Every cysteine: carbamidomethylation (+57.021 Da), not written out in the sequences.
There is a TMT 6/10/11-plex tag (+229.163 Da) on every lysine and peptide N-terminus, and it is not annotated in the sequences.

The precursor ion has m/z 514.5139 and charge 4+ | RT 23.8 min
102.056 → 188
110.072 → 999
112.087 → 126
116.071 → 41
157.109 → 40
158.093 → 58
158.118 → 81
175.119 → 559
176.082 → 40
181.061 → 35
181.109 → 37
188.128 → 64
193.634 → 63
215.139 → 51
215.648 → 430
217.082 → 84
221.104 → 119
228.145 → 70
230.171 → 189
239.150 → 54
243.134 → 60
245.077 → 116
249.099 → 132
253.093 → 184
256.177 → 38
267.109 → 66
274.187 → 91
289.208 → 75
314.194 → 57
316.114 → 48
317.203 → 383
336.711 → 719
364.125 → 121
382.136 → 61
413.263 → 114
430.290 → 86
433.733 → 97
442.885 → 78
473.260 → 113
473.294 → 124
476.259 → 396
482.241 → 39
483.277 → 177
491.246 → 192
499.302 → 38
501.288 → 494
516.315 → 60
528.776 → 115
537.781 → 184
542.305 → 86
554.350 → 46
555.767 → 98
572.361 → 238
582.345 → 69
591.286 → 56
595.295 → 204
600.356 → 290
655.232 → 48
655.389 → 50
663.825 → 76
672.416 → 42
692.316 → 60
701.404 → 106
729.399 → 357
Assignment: SPSVEHDEASDLEVRR
How sure: 99%
Also possible: nothing close
Modified residues: only the fixed ones
Calculated mass: 2054.0232 Da
Mass error: +1.6 ppm
Matched intensity: 87%
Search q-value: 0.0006
Species: Mus musculus
Observed mass: 2054.026 Da
Order not shown by the fragments: P2-S3, S10-D11, L12-E13, V14-R15
Fragment assignments: 102.056 = imm(E), 110.072 = imm(H), 112.087 = imm(R-NH3), 157.109 = y1-H2O, 158.093 = y1-NH3, 175.119 = y1, 215.139 = int LE-CO, 215.648 = y3 2+, 217.082 = int DE-CO, 230.171 = whole tag, 243.134 = int LE, 245.077 = int DE, 249.099 = int EH-H2O, 253.093 = int HD, 256.177 = int VR, 267.109 = int EH, 289.208 = a1, 314.194 = y2-NH3, 316.114 = int DEA, 317.203 = b1, 336.711 = y5 2+, 364.125 = int EHD-H2O, 382.136 = int EHD, 413.263 = y3-NH3, 430.290 = y3, 433.733 = b6 2+, 442.885 = y11 3+, 473.260 = y8 2+, 473.294 = a3, 482.241 = b7-H2O 2+, 483.277 = b3-H2O, 491.246 = b7 2+, 501.288 = b3, 528.776 = y9-H2O 2+, 537.781 = y9 2+, 542.305 = y4-NH3, 555.767 = b8 2+, 572.361 = a4, 582.345 = b4-H2O, 591.286 = b9 2+, 595.295 = y10 2+, 600.356 = b4, 655.389 = y5-NH3, 663.825 = y11 2+, 672.416 = y5, 692.316 = b11 2+, 701.404 = a5, 729.399 = b5

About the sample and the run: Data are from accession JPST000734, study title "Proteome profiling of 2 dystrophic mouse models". This one is from Mus musculus. Conditions of this sample: strain: C57BL/6 background; material: tibialis anterior muscle; health: mixed: healthy and Duchenne muscular dystrophy models; time: 16 weeks of age; multiplexed genotypes: wild type, mdx, mdx52 (3 mice each); fraction: IEF fraction 48. The proteins underwent trypsin digestion. The instrument in this experiment was Q Exactive; ions were fragmented by HCD.